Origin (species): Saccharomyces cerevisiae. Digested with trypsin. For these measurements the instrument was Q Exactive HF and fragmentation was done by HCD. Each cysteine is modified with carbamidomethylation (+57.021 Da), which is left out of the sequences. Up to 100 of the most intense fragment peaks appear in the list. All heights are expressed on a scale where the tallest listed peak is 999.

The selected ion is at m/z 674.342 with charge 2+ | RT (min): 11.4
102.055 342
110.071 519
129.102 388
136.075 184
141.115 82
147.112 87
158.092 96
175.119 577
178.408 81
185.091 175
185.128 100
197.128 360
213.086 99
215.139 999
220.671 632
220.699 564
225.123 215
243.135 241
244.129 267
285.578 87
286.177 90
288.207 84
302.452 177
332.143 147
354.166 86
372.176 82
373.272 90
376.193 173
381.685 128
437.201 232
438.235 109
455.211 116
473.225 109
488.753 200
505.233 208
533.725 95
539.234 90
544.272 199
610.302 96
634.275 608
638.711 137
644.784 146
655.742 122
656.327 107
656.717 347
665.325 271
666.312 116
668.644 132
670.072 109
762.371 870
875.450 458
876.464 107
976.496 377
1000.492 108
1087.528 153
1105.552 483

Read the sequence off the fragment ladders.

The precursor at m/z 674.342, charge 2+, has a neutral mass of 1346.669 Da.

Here is the y series, read from the C-terminus and starting from water plus a proton (19.018):
y1 175.119: +156.101 = R
y3 376.193: +201.074 = maybe N + S; order not shown
y4 505.233: +129.040 = E
y5 634.275: +129.042 = E
y6 762.371: +128.096 = K
y7 875.450: +113.079 = L/I
y8 976.496: +101.046 = T
y9 1105.552: +129.056 = E
From the end of the y ladder to the whole peptide (MH+): 242.12 = maybe E + L/I, or K + N; order not shown

In the b series, reading runs from the N-terminus and begins at a proton (1.007):
b2 243.135: +242.128 = maybe E + L/I, or K + N; order not shown
b3 372.176: +129.041 = E
b4 473.225: +101.049 = T

These singly charged ions give only part of the sequence: [242.128 Da]ETLKEE[201.074 Da]R. L = Leu or Ile.

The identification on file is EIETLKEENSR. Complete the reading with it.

The gap of 242.128 is EI, calculated 242.127.
The gap of 201.074 is NS, calculated 201.075.
Calculated mass 1346.668 Da; observed 1346.669 Da.

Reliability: almost certain
Fragment matches:
y1: 175.119
y3: 376.193
y4: 505.233
y5: 634.275
y6: 762.371
y6²⁺: 381.685
y7: 875.450
y7²⁺: 438.235
y8: 976.496
y8²⁺: 488.753
y9: 1105.552
b2: 243.135
b3: 372.176
b4: 473.225
y1-NH3: 158.092
y9-H2O: 1087.528
y9-H2O²⁺: 544.272
b2-H2O: 225.123
b3-H2O: 354.166
b4-H2O: 455.211
a1: 102.055
a2: 215.139
precursor-H2O²⁺: 665.325